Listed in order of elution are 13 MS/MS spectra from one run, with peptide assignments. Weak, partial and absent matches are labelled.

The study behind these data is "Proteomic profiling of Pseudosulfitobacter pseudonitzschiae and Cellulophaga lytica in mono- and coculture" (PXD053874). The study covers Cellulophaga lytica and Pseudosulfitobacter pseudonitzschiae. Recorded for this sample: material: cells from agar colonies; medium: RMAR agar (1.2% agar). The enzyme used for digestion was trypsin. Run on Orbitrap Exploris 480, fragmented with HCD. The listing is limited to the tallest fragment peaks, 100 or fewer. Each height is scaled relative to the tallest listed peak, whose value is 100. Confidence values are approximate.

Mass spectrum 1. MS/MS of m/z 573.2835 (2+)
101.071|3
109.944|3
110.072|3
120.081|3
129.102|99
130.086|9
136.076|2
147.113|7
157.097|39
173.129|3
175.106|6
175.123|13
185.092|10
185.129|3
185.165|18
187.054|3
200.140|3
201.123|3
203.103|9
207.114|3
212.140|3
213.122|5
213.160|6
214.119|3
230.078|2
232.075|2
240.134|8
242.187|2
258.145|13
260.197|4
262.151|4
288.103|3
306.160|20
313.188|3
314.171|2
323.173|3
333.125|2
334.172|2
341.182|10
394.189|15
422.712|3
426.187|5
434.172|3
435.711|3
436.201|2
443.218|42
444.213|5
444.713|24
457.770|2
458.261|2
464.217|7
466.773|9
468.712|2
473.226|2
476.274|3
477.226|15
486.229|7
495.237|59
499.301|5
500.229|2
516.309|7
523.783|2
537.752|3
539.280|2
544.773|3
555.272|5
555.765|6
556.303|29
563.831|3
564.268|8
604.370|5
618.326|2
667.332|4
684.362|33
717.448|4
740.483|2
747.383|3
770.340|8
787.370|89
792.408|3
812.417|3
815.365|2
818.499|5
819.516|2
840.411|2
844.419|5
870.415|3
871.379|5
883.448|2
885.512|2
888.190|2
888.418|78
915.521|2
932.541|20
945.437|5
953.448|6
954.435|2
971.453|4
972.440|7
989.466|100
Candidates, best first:
1) GVTTCQLHMR, 0.90
Taxon: Cellulophaga lytica; Precursor neutral mass: 1144.552 Da
Annotated peaks: 989.466 y8, 129.102 a2, 787.370 y6, 888.418 y7, 495.237 y8^2+, 443.218 y3, 157.097 b2, 684.362 y5, 556.303 y4, 444.713 y7^2+, 306.160 y2, 394.189 y6^2+, 258.145 b3, 185.092 internal TT-H2O, 341.182 b4-H2O, 203.103 internal TT, 240.134 b3-H2O, 770.340 y6-NH3, 486.229 b9^2+, 972.440 y8-NH3, 175.106 internal TT-CO, 426.187 y3-NH3, 667.332 y5-NH3, 971.453 b9, 201.123 internal VT, 101.071 immonium Q, 544.773 y9^2+, 434.172 internal TTCQ, 435.711 y7-H2O^2+, 110.072 immonium H, 870.415 y7-H2O, 173.129 internal VT-CO, 840.411 b8, 539.280 y4-NH3, 333.125 internal TCQ, 436.201 y7-NH3^2+, 232.075 internal CQ, 334.172 y5-NH3^2+

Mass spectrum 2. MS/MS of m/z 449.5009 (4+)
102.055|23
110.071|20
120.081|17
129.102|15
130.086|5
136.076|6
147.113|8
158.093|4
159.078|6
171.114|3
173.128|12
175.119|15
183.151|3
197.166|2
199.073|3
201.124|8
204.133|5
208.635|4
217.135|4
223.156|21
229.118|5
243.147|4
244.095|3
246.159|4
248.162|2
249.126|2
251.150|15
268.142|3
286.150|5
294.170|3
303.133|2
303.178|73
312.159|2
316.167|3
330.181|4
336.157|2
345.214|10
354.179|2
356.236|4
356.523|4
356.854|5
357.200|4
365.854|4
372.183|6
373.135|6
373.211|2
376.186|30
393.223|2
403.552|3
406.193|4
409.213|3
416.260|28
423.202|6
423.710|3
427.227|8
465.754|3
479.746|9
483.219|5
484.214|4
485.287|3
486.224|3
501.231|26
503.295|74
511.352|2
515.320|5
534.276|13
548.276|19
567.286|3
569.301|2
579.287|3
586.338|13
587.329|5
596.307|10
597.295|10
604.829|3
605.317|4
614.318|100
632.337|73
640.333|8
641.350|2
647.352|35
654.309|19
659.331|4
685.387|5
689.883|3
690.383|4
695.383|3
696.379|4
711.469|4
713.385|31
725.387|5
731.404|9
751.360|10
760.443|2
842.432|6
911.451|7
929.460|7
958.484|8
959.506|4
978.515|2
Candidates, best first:
1) HRPMHWLHIAVAPTK via the M+1 peak, 0.90
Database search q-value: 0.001; Taxon: Cellulophaga lytica; Precursor neutral mass: 1793.974 Da (M+1 peak)
Annotated peaks: 110.071 immonium H, 548.276 b8^2+, 129.102 y1-H2O, 345.214 y3, 596.307 b9-NH3^2+, 479.746 b7^2+, 958.484 b7, 147.113 y1, 640.333 b10^2+, 427.227 b10^3+, 423.202 b6^2+, 130.086 y1-NH3, 515.320 y5, 725.387 b12^2+, 365.854 b8^3+, 690.383 b11^2+ M+1, 659.331 b5, 403.552 b9^3+, 689.883 b11^2+, 294.170 b2, 373.211 b3-H2O, 248.162 y2

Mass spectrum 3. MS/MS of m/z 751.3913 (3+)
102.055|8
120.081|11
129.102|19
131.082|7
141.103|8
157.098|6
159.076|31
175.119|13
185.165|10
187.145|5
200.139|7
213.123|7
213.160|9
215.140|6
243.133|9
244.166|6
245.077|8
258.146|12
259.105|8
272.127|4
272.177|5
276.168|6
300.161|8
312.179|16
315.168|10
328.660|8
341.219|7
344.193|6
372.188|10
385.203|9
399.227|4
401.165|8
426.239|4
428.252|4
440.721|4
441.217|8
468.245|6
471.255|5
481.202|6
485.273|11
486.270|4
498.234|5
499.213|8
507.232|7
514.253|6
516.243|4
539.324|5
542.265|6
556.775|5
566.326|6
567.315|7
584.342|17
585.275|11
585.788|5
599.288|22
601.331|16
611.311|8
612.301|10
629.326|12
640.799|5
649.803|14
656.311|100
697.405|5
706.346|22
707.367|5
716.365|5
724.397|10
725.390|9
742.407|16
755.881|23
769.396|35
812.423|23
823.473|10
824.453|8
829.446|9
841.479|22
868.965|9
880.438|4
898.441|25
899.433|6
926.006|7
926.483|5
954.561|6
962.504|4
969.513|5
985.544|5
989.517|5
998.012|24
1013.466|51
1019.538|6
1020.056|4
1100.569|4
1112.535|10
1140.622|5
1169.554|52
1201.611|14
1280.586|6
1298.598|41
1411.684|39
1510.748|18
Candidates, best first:
1) TGVGSNLLVIEGVDELGGTEHR, 0.99
Error: +3.4 ppm; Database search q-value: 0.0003; Taxon: Cellulophaga lytica; Precursor neutral mass: 2251.152 Da
Annotated peaks: 656.311 y6, 1169.554 y11, 1013.466 y9, 1298.598 y12, 1411.684 y13, 769.396 y7, 159.076 b2, 898.441 y8, 998.012 y19^2+, 755.881 y14^2+, 812.423 y15^2+, 841.479 b9, 599.288 y5, 706.346 y13^2+, 129.102 internal GV-CO, 1510.748 y14, 601.331 a7, 312.179 y2, 742.407 b8, 649.803 y12^2+, 175.119 y1, 258.146 b3, 629.326 b7, 585.275 y11^2+, 372.188 internal GSNL, 724.397 b8-H2O, 612.301 b7-NH3, 823.473 b9-H2O, 315.168 b4, 1112.535 y10, 185.165 internal LV-CO, 725.390 b8-NH3, 213.160 internal LV, 385.203 y7^2+, 243.133 internal IE, 868.965 y16^2+, 441.217 y3, 824.453 b9-NH3, 328.660 y6^2+, 245.077 internal DE, 611.311 b7-H2O, 499.213 b6-NH3, 401.165 internal EGVD, 259.105 internal GSN, 102.055 immonium E, 131.082 a2, 341.219 internal NLL, 507.232 y9^2+, 954.561 b10, 157.098 internal GV, 215.140 internal IE-CO, 1280.586 y12-H2O, 542.265 y4, 1140.622 b12, 640.799 y12-H2O^2+, 498.234 b6-H2O, 556.775 y10^2+, 399.227 internal VIEG, 440.721 y8-H2O^2+, 272.127 internal GVD, 428.252 internal SNLL, 516.243 b6, 880.438 y8-H2O

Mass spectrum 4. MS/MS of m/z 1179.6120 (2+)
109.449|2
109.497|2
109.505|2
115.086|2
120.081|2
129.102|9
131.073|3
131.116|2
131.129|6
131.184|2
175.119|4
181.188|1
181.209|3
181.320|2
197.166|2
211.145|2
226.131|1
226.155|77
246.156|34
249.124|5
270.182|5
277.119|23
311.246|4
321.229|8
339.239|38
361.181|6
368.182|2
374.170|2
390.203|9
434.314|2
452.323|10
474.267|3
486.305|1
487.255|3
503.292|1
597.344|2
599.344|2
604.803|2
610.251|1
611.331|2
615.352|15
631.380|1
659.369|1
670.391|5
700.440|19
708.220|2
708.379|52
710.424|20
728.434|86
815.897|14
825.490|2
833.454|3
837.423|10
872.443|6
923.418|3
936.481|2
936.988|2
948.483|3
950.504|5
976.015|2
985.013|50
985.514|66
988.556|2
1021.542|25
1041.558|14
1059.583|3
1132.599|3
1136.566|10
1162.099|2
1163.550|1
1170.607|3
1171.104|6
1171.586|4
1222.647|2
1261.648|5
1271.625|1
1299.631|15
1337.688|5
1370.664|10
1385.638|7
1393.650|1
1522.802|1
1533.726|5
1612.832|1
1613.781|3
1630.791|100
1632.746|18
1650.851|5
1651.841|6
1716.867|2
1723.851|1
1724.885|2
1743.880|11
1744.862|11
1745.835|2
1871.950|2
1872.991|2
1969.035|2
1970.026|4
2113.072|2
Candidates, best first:
1) FELPKLPYAYDALEPHIDAR, 0.99
Error: +1.6 ppm; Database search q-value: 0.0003; Taxon: Cellulophaga lytica; Precursor neutral mass: 2357.209 Da
Annotated peaks: 1630.791 y14, 728.434 b6, 226.155 internal PK, 985.514 y17^2+ M+1, 708.379 y6, 985.013 y17^2+, 339.239 internal LPK, 246.156 y2, 1021.542 y9, 277.119 b2, 710.424 b6-H2O, 700.440 a6, 1299.631 y11, 615.352 b5, 1041.558 y18^2+, 815.897 y14^2+, 1743.880 y15, 837.423 y7, 1136.566 y10, 1370.664 y12, 452.323 internal LPKL, 390.203 b3, 1171.104 precursor-NH3^2+, 361.181 y3, 1651.841 b14 M+1, 872.443 y15^2+, 950.504 y8, 1533.726 y13, 249.124 a2, 1337.688 b11, 670.391 internal PKLPYA, 1650.851 b14, 1970.026 y17 M+1, 175.119 y1, 1059.583 b9, 474.267 y4, 487.255 b4, 1613.781 y14-NH3, 1170.607 precursor-H2O^2+, 1222.647 b10, 936.988 y16^2+ M+1, 2113.072 b18, 1969.035 y17, 120.081 immonium F, 211.145 internal LP, 988.556 b8, 825.490 b7, 1871.950 y16, 936.481 y16^2+, 976.015 y17-H2O^2+, 597.344 b5-H2O, 611.331 y5, 610.251 internal PYAYD

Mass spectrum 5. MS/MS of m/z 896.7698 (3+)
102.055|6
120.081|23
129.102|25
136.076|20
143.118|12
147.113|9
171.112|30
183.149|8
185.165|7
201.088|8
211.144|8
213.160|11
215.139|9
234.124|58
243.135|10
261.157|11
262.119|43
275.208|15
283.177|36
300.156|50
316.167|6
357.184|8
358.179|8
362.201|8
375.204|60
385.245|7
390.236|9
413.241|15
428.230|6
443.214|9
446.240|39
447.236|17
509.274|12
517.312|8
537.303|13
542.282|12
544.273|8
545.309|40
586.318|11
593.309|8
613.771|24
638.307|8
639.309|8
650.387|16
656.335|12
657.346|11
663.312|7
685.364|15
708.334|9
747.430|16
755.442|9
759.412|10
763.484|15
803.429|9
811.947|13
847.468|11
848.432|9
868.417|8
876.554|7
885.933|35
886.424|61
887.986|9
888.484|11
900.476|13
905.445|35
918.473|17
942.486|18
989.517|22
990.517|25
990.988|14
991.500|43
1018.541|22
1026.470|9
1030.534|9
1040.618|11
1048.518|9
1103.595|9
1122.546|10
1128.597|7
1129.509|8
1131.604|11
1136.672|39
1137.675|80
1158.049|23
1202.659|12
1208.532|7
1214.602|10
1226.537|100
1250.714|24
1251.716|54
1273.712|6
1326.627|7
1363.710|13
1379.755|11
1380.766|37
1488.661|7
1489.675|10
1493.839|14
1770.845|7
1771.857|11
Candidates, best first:
1) NFLAFDPIPGKYVPCGTTEEFTGGK, 0.90
Taxon: Cellulophaga lytica; Precursor neutral mass: 2687.288 Da
Annotated peaks: 1226.537 y12, 375.204 b3, 234.124 a2, 262.119 b2, 545.309 internal PGKYV, 446.240 b4, 283.177 internal PGK, 885.933 y17^2+, 129.102 y1-H2O, 613.771 y12^2+, 120.081 immonium F, 136.076 immonium Y, 918.473 b8, 990.988 y19^2+, 1363.710 b12, 900.476 b8-H2O, 509.274 y5, 261.157 y3, 1771.857 y17 M+1, 1214.602 b22^2+, 1489.675 y14 M+1, 147.113 y1, 708.334 b6, 1026.470 y10, 1048.518 y20^2+, 868.417 y8, 358.179 b3-NH3, 638.307 y6, 362.201 y4, 593.309 b5, 663.312 y13^2+, 1208.532 y12-H2O, 1488.661 y14, 1770.845 y17, 102.055 immonium E, 428.230 b4-H2O

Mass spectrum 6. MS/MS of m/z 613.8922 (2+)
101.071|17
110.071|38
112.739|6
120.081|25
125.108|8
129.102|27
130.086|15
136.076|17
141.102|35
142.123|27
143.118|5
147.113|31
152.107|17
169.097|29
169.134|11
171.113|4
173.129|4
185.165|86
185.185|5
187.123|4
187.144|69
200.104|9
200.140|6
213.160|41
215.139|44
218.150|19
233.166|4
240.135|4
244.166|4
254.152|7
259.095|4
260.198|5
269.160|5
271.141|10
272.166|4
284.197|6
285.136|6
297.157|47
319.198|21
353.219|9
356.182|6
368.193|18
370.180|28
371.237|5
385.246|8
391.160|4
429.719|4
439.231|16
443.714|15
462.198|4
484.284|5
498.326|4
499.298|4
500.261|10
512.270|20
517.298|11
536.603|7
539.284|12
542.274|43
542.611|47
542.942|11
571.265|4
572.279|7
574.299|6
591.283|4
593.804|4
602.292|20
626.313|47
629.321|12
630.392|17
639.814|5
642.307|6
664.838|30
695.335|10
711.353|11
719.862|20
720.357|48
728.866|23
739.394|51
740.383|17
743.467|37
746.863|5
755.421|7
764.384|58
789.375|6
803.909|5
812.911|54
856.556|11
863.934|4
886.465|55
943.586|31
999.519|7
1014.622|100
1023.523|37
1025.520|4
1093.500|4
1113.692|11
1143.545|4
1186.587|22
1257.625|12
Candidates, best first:
1) IVASILLQELK, 0.99
Error: +4.3 ppm; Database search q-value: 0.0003; Taxon: Cellulophaga lytica; Precursor neutral mass: 1225.770 Da
Annotated peaks: 1014.622 y9, 185.165 a2, 213.160 b2, 743.467 y6, 147.113 y1, 943.586 y8, 129.102 y1-H2O, 101.071 immonium Q, 130.086 y1-NH3, 856.556 y7, 517.298 y4, 1113.692 y10, 353.219 b4-H2O, 385.246 internal ASIL, 284.197 b3, 260.198 y2, 499.298 y9-NH3^2+

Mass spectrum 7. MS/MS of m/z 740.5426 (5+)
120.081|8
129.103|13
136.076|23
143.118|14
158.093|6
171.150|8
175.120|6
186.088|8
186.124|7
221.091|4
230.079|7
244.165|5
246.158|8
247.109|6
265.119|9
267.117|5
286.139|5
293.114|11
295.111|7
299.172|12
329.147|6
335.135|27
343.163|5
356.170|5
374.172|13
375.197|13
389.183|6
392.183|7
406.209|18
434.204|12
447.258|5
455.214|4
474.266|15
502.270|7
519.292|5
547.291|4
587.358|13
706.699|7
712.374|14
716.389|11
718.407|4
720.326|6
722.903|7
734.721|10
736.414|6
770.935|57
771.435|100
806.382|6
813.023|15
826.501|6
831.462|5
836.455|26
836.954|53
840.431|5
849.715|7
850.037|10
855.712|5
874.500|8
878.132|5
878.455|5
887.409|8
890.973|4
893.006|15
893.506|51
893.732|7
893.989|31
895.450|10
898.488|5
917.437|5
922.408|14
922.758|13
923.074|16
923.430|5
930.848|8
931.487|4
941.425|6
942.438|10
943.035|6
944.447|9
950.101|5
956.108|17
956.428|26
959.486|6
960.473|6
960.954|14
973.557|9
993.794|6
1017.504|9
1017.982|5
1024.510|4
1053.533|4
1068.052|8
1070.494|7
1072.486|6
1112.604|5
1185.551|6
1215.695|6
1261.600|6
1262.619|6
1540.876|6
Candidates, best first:
1) EYVVNDLTSLQSEYDKAIMESNATNEELVEAR + a calcium ion in place of two protons (+37.947 Da) (site open), 0.40
2) another sequence or form, 0.60
Precursor neutral mass: 3697.677 Da
Annotated peaks: 136.076 immonium Y, 956.108 y25^3+, 474.266 y4, 813.023 y21^3+, 922.408 y24^3+, 587.358 y5, 374.172 b3-H2O, 375.197 y3, 293.114 b2, 716.389 y6, 942.438 y8-NH3, 265.119 a2, 944.447 y17-NH3^2+, 246.158 y2, 392.183 b3, 329.147 internal VND, 959.486 y8, 175.120 y1, 158.093 y1-NH3, 1262.619 b11, 720.326 b6, 993.794 y26^3+, 917.437 b8-NH3, 855.712 y22^3+, 343.163 internal NDL

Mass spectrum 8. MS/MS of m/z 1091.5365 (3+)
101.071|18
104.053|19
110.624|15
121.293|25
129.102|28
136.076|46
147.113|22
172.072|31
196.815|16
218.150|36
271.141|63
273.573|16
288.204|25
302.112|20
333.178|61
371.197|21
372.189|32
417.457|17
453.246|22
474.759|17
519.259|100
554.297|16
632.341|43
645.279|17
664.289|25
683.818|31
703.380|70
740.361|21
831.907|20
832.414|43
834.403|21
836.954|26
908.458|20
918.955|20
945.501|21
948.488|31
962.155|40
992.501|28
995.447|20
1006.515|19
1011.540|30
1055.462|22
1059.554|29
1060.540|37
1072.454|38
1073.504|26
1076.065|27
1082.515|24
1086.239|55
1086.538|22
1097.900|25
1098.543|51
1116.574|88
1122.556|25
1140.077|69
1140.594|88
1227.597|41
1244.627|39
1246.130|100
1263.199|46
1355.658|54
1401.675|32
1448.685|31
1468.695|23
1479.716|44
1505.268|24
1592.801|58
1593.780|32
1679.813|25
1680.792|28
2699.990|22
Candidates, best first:
1) NGVTVTLDGHGADELLSGYQQGNLEALWDAK via the M+1 peak, 0.85
2) NGVTVTLDGHGADELLSGYQ[Deamidated]QGNLEALWDAK, 0.15
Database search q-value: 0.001; Taxon: Cellulophaga lytica; Precursor neutral mass: 3271.588 Da (M+1 peak)
Annotated peaks (best match): 519.259 y4, 1116.574 y10, 703.380 y6, 271.141 b3, 333.178 y3, 1592.801 b16, 1355.658 y12-NH3, 136.076 immonium Y, 1479.716 b15, 632.341 y5, 832.414 y7, 1227.597 y11-NH3, 1244.627 y11, 218.150 y2, 372.189 b4, 172.072 b2, 683.818 b14^2+, 1059.554 y9, 129.102 y1-H2O, 1679.813 b17, 1122.556 b12, 147.113 y1, 453.246 b5-H2O, 740.361 b15^2+, 945.501 y8, 302.112 internal WD, 831.907 b17-NH3^2+, 101.071 immonium Q, 554.297 b6-H2O

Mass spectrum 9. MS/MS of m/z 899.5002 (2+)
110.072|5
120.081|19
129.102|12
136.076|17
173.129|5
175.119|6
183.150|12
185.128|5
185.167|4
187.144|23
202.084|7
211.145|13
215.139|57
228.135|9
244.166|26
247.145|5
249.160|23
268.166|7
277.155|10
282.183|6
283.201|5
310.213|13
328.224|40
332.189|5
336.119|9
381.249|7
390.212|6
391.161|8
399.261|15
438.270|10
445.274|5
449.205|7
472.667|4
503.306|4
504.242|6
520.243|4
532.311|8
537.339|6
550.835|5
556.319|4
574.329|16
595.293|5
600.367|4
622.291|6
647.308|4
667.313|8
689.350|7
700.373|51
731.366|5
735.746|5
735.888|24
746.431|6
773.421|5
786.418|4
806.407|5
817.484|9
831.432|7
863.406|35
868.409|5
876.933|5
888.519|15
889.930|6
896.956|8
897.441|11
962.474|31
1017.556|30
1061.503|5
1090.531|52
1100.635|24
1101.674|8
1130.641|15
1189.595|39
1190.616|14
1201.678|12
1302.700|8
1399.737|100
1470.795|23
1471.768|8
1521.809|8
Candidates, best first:
1) TLIAPIVQVC[+71.0371]DAISGAR, 0.90
Taxon: Cellulophaga lytica; Precursor neutral mass: 1796.986 Da
Annotated peaks: 1399.737 y13, 215.139 b2, 1090.531 y10, 700.373 y13^2+, 328.224 b3, 1189.595 y11, 863.406 y8, 962.474 y9, 735.888 y14^2+, 187.144 a2, 574.329 y6, 399.261 b4, 211.145 internal PI, 310.213 b3-H2O, 183.150 internal PI-CO, 438.270 internal PIVQ, 228.135 internal VQ, 1302.700 y12, 689.350 y7, 381.249 b4-H2O, 390.212 y4, 282.183 internal IAP, 537.339 internal PIVQV, 175.119 y1, 185.128 internal IA, 556.319 y6-H2O

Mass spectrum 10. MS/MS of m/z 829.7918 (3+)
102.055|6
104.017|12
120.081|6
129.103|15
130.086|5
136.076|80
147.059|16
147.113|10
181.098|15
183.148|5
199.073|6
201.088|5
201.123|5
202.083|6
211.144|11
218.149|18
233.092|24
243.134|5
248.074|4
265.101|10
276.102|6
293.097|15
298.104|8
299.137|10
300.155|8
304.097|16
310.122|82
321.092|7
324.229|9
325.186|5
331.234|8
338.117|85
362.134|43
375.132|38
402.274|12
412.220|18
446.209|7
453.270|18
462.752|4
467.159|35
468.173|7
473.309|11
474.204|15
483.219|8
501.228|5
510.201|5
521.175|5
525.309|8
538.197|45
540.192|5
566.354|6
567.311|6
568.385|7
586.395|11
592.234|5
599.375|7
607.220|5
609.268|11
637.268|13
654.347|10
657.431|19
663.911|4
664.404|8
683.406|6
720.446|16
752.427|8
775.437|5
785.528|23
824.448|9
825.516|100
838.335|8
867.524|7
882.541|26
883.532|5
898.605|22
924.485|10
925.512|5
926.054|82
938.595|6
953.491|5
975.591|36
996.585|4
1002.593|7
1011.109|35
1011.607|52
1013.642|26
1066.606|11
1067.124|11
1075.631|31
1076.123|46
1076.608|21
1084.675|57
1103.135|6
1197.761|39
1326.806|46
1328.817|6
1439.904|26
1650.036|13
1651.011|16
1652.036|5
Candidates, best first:
1) YC[+71.0371]EAVSNPLLEIADIKALAALAK, 0.90
Taxon: Cellulophaga lytica; Precursor neutral mass: 2486.354 Da
Annotated peaks: 825.516 y16^2+, 338.117 b2, 310.122 a2, 926.054 y18^2+, 136.076 immonium Y, 1084.675 y11, 1011.607 y20^2+ M+1, 1326.806 y13, 1076.123 y21^2+ M+1, 538.197 b4, 1197.761 y12, 375.132 internal C[+71.0371]EA, 975.591 y19^2+, 467.159 b3, 1011.109 y20^2+, 1075.631 y21^2+, 1013.642 y10, 1439.904 y14, 882.541 y17^2+, 785.528 y8, 898.605 y9, 657.431 y7, 218.149 y2, 412.220 internal SNPL, 453.270 internal PLLE, 720.446 y14^2+, 304.097 internal C[+71.0371]E, 474.204 internal C[+71.0371]EAV, 129.103 y1-H2O, 1650.036 y16, 637.268 b5, 402.274 y4, 1067.124 y21-NH3^2+, 473.309 y5, 586.395 y6, 609.268 a5, 211.144 internal PL, 147.113 y1, 299.137 internal SNP, 324.229 internal PLL, 300.155 internal EAV, 838.335 b7, 331.234 y3, 599.375 y12^2+, 1002.593 y20-NH3^2+, 102.055 immonium E, 276.102 internal C[+71.0371]E-CO, 202.083 internal SN, 566.354 internal PLLEI, 325.186 internal NPL, 243.134 internal LE, 201.088 internal EA, 775.437 y22^3+, 183.148 internal PL-CO, 510.201 a4, 130.086 y1-NH3, 201.123 y2-NH3, 663.911 y13^2+

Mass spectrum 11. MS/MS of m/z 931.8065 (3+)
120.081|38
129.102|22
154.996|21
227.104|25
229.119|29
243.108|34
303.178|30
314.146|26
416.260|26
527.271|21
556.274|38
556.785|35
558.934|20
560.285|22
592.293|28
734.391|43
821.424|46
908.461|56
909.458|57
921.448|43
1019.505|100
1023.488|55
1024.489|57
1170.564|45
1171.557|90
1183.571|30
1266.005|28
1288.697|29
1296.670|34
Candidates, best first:
1) NQATAN[Deamidated]GVGLQGAVVELFDSSGNFIQR, 0.65
2) NQATANGVGLQGAVVELFDSSGNFIQR via the M+1 peak, 0.20
3) NQATANGVGLQ[Deamidated]GAVVELFDSSGNFIQR, 0.05
Taxon: Cellulophaga lytica; Precursor neutral mass: 2792.398 Da
Annotated peaks (best match): 909.458 b10-H2O, 1024.489 y9 M+1, 908.461 y8, 1023.488 y9, 821.424 y7, 1170.564 y10, 734.391 y6, 120.081 immonium F, 243.108 b2, 303.178 y2, 1183.571 b13, 229.119 internal VE, 416.260 y3, 314.146 b3

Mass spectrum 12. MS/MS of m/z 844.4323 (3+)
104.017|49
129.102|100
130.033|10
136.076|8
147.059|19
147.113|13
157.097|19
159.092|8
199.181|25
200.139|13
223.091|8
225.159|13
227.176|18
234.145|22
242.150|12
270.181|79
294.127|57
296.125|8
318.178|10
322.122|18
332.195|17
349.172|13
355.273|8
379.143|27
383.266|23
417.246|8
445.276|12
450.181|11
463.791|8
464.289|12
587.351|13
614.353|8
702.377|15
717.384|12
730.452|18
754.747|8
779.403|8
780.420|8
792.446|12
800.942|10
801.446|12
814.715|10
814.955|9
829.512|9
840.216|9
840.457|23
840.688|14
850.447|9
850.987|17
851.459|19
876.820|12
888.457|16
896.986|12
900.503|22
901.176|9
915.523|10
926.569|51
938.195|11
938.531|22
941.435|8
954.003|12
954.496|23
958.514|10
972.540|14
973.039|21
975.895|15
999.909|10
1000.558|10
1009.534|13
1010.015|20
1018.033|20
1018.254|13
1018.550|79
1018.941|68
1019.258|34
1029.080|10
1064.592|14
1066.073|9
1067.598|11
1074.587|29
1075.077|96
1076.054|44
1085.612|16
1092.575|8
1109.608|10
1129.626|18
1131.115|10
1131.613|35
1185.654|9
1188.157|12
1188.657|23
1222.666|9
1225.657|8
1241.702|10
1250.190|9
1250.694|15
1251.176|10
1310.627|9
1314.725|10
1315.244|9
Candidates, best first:
1) TGLGALTPIGNNIEEYWDGLVNGK, 0.90
Error: +1.9 ppm; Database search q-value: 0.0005; Taxon: Cellulophaga lytica; Precursor neutral mass: 2530.275 Da
Annotated peaks: 129.102 y1-H2O, 888.457 y8, 702.377 y7, 587.351 y6, 147.113 y1, 318.178 y3, 1092.575 b12-NH3, 136.076 immonium Y, 614.353 b7, 417.246 y4, 159.092 immonium W

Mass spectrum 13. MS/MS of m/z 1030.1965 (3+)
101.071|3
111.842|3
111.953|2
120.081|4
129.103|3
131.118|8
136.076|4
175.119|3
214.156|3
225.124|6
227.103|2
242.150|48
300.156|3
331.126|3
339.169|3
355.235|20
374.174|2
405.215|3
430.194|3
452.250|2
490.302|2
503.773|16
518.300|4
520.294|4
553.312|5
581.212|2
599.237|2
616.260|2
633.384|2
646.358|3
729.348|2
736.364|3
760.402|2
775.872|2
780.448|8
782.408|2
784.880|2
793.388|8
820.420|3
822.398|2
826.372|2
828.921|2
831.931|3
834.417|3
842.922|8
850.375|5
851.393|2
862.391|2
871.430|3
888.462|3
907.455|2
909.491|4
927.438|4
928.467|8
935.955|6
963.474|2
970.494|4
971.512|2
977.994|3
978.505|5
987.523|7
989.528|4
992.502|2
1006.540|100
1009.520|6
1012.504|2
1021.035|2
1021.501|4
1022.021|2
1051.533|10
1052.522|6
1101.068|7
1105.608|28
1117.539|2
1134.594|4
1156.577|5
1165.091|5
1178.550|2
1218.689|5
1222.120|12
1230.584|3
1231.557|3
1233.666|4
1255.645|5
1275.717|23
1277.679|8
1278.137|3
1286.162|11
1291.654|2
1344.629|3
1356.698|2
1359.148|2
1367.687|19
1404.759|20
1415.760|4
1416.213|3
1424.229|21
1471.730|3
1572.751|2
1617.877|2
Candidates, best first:
1) IQLYQNQVFVTDNVEGIVPEFLTMLR with a sodium ion in place of a proton (+21.982 Da) (unlocalised), 0.90
Taxon: Cellulophaga lytica; Precursor neutral mass: 3087.568 Da
Annotated peaks: 1006.540 y8, 242.150 b2, 1105.608 y9, 1275.717 y11, 1424.229 y24^2+, 1404.759 y12, 355.235 b3, 1367.687 y23^2+, 503.773 y8^2+, 1222.120 y21^2+, 1286.162 y22^2+, 1051.533 y18^2+, 780.448 y6, 928.467 y16^2+, 987.523 b8, 1101.068 y19^2+, 225.124 b2-NH3, 1218.689 y10, 1156.577 y20-NH3^2+, 1165.091 y20^2+, 553.312 y9^2+, 909.491 y7, 989.528 y8-NH3, 970.494 b8-NH3, 1233.666 b10, 1134.594 b9, 120.081 immonium F, 518.300 b4, 136.076 immonium Y, 520.294 y4, 977.994 y17^2+, 1471.730 b12, 871.430 b7-NH3, 888.462 b7, 646.358 b5, 214.156 a2, 405.215 internal QLY, 101.071 immonium Q, 175.119 y1, 300.156 internal EGI, 490.302 a4, 227.103 internal PE, 760.402 b6, 992.502 y25^3+, 1617.877 y14, 633.384 y5, 374.174 internal PEF